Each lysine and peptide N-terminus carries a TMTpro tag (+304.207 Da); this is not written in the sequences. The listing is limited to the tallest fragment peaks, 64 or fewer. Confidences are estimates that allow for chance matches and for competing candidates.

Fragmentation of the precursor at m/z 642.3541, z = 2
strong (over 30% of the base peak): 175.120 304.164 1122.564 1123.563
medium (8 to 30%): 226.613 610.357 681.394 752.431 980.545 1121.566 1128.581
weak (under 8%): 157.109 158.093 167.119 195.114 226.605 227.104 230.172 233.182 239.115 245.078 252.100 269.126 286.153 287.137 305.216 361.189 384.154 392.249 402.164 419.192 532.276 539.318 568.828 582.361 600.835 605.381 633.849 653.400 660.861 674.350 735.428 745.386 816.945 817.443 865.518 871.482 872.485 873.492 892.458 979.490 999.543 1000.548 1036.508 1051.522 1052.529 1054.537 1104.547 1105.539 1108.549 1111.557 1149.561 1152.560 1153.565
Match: SFAAALDER (confident)
PTMs: only the fixed ones | Chemical formula: C50[13C]7H91N13[15N]2O18 | Cleavages seen: 8 of 8 | Protein match: Kalirin (Kalrn, A2CG49) | Residues: 384-392 | Organism: Mus musculus | Neutral mass: 1282.694 Da | Order not shown by the fragments: none
Fragment assignments:
y2	304.164
y1	175.120
b4	681.394
b5	752.431
b7	980.545
b3	610.357
y1-NH3	158.093
b1	392.249
y2-NH3	287.137
y2-H2O	286.153
y8	892.458
b2	539.318
y4	532.276
whole tag	305.216
y3-NH3	402.164
y3	419.192
int. DE	245.078
b6	865.518
y6	674.350
y7	745.386
y1-H2O	157.109
a3	582.361
int. FAAA	361.189
a4	653.400

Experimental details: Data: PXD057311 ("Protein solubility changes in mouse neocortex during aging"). Biological source: Mus musculus. Neocortex tissue fractions run on short gels, in-gel trypsin digestion, TMT 18-plex labelling, pooling, basic pH reverse phase fractionation, nano C18 LC-MS/MS (90 min gradient) in data-dependent HCD mode on an Orbitrap. The sample: run type: fraction series; material: neocortex; fraction: basic pH fraction 64. The digesting enzyme was trypsin. Which instrument and fragmentation? Orbitrap Exploris 480 and HCD.